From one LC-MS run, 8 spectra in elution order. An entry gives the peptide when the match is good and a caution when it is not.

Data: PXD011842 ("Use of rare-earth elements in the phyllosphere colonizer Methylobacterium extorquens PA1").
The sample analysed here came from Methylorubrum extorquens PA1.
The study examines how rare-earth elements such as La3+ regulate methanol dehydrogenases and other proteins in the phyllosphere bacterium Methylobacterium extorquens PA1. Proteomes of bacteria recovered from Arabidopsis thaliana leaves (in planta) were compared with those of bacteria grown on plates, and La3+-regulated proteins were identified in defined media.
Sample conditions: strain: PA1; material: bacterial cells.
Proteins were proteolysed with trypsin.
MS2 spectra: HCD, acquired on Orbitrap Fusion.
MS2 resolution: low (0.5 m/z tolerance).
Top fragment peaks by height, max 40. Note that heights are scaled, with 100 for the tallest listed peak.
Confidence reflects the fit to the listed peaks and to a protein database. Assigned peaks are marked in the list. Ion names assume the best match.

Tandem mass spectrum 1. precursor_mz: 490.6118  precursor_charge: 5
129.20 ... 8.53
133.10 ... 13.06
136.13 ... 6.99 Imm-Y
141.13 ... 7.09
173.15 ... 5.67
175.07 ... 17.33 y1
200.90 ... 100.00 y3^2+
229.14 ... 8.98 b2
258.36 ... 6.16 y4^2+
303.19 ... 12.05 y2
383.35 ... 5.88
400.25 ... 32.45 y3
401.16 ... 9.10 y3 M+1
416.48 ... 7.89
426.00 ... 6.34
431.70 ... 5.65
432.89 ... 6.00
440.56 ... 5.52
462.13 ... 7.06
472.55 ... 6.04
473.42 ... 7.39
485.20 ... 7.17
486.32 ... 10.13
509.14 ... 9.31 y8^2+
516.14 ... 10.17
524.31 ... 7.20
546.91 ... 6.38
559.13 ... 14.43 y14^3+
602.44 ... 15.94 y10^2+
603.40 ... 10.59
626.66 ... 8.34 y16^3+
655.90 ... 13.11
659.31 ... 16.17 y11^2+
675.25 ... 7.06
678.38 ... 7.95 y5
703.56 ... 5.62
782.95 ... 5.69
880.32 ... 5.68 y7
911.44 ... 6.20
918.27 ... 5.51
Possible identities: {"DIC[+57.0215]PSAMGYHNQ[+0.9840]GHDSYDPKR": "possible", "DIC[+57.0215]PSAMGYHN[+0.9840]QGHDSYDPKR": "possible"}
These differ only in where the modification sits.

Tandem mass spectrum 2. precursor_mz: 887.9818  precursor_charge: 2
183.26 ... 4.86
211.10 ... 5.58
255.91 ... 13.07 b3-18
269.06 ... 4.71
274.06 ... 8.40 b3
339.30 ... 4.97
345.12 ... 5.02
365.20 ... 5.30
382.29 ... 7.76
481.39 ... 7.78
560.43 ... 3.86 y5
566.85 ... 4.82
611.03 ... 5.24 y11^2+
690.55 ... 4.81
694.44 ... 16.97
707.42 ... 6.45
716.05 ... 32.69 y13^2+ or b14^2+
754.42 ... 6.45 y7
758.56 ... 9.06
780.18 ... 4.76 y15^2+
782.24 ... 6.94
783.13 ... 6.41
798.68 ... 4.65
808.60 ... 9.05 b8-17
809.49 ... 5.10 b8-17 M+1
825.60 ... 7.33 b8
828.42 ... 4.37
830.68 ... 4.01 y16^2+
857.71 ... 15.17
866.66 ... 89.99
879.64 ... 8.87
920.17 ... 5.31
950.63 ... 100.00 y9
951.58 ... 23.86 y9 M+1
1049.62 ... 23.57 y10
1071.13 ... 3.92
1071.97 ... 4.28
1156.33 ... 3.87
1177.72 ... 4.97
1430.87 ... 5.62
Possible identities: {"DTGAPIK[+43.0058]VPVGHNTLGR": "likely"}

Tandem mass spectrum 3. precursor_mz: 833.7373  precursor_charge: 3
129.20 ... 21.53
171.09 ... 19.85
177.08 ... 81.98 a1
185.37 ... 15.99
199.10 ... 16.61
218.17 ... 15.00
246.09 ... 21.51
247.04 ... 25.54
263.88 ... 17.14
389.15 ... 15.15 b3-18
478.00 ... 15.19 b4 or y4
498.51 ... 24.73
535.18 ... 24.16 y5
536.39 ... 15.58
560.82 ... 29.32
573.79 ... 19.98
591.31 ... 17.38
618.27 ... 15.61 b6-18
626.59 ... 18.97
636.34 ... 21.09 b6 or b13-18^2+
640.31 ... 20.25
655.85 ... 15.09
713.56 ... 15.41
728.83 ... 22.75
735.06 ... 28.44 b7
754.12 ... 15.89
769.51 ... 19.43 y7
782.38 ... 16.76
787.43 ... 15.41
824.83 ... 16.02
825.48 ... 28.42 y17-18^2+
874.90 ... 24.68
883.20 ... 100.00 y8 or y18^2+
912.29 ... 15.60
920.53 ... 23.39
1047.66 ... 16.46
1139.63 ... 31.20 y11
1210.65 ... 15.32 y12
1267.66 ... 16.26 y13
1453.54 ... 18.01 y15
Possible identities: {"[+57.0215]-FSDATGVPTIADGAANANPHGMSLK": "possible"}

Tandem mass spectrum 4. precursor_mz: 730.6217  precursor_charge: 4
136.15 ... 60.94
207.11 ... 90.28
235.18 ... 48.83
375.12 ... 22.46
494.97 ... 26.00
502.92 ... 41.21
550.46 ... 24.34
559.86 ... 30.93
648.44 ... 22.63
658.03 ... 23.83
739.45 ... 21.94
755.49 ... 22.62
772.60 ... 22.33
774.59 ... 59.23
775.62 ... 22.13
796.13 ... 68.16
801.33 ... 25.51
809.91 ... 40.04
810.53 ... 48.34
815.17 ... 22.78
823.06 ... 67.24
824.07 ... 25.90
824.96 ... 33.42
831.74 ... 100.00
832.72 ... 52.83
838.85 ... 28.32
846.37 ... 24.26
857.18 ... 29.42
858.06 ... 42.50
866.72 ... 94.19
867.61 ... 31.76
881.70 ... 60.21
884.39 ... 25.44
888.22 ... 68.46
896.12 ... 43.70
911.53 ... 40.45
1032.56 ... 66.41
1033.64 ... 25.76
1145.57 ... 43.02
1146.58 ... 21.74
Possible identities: unidentified

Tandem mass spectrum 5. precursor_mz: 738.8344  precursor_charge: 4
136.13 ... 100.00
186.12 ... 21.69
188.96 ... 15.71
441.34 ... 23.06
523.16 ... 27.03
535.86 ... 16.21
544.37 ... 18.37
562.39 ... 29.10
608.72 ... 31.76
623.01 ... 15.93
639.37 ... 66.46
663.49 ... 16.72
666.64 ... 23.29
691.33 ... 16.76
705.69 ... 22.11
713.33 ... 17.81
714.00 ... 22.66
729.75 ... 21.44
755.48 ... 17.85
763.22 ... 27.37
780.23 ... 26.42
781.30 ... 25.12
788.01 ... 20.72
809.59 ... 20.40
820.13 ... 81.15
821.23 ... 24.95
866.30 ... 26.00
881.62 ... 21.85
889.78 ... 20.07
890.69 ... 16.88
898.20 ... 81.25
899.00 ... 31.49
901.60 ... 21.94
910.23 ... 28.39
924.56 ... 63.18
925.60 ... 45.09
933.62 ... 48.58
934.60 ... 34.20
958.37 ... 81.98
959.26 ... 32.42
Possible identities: unidentified

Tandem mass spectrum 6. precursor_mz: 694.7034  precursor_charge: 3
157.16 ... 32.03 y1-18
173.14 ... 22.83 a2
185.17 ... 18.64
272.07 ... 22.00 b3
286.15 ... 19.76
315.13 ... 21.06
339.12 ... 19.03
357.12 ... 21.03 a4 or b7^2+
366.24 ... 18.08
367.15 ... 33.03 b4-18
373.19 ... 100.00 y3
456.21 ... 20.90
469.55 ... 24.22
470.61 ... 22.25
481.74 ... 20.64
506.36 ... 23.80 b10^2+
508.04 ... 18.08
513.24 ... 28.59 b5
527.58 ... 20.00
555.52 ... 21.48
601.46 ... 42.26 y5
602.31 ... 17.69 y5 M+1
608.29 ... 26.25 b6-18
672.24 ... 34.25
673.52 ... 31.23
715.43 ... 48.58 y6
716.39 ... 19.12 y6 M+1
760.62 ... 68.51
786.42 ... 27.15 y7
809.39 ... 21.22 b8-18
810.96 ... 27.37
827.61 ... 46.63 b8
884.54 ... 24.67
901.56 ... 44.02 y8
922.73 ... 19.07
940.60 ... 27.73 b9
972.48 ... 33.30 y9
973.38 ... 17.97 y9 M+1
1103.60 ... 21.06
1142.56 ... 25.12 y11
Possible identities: {"EAAIQLSNIAVADANGK[+43.0058]PTR": "probable"}
Modified residues: carbamylation on K17
Formula: C87H148N28O31
Calculated mass: 2081.0865 Da
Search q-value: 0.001

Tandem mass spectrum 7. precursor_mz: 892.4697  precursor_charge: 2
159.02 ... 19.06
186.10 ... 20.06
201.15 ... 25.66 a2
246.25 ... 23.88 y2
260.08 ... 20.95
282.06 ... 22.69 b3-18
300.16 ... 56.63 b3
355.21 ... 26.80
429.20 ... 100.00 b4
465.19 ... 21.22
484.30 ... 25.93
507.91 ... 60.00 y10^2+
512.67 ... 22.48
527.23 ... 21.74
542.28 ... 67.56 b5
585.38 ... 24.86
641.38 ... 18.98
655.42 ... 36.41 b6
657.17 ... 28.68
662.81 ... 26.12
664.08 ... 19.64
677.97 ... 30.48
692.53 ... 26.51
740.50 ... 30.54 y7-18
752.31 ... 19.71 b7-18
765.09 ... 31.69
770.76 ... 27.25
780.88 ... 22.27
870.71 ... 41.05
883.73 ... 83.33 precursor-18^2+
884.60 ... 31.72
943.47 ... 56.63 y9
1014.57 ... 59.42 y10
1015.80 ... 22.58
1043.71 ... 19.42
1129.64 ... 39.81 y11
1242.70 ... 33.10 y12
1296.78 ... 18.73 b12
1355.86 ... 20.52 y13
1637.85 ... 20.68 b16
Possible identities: {"[+27.9949]-LSAELLDAANNRGNAVK": "likely"}

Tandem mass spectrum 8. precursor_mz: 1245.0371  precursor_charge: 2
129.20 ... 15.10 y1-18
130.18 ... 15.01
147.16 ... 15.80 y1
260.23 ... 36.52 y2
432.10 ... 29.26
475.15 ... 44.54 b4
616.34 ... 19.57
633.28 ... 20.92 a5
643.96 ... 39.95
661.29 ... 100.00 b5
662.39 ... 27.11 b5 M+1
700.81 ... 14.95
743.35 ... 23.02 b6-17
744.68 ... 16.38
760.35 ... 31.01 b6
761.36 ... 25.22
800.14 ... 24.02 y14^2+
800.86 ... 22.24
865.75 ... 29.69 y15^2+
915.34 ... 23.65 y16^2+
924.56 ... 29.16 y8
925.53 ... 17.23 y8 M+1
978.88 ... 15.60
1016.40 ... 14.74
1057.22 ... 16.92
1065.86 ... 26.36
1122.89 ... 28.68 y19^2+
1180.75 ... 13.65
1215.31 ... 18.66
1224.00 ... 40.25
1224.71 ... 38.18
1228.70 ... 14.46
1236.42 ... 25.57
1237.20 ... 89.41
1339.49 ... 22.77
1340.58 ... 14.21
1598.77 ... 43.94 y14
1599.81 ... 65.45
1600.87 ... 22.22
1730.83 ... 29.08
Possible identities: {"[+43.0058]-SDDNWVMPGKNYDSNNFSDLK": "unlikely"}